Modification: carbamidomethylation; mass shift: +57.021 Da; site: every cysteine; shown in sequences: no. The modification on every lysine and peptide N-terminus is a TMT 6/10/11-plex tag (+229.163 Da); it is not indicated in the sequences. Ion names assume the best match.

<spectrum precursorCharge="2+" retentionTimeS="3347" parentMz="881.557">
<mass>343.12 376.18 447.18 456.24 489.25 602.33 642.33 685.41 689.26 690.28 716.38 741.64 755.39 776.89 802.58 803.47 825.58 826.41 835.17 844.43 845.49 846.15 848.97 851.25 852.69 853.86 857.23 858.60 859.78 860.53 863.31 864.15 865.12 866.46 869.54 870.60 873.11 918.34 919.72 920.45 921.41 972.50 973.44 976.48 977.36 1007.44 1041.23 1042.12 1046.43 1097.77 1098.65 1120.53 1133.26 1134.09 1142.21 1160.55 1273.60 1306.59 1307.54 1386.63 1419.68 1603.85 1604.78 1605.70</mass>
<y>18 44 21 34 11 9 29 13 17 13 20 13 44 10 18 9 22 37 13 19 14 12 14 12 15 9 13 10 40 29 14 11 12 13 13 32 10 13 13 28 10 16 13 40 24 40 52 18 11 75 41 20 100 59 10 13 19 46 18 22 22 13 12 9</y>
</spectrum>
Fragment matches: 343.12 -> b1, 376.18 -> y1, 456.24 -> b2, 489.25 -> y2, 602.33 -> y3, 642.33 -> b3, 716.38 -> y4, 755.39 -> b4, 844.43 -> y5, 918.34 -> b5, 1007.44 -> y6, 1046.43 -> b6, 1120.53 -> y7, 1160.55 -> b7, 1273.60 -> b8, 1306.59 -> y8, 1307.54 -> y8 M+1, 1386.63 -> b9, 1419.68 -> y9
Leading candidate: LIWLYQNLIK - very high, 99%
Formula: C81[13C]8H142N16[15N]2O18
Theoretical neutral mass: 1761.0959 Da
Matched intensity: 31%
Bonds covered: 9 of 9
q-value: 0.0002
Protein's organism: Homo sapiens

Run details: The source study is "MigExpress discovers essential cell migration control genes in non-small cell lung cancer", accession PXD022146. The sample comes from Homo sapiens. The sample: material: cultured cells (cell lysate); medium: RPMI with 10% FBS. enzyme=trypsin. Instrument used: Orbitrap Fusion Lumos. Fragmentation used: CID. Fragment m/z values are accurate only to about 0.5.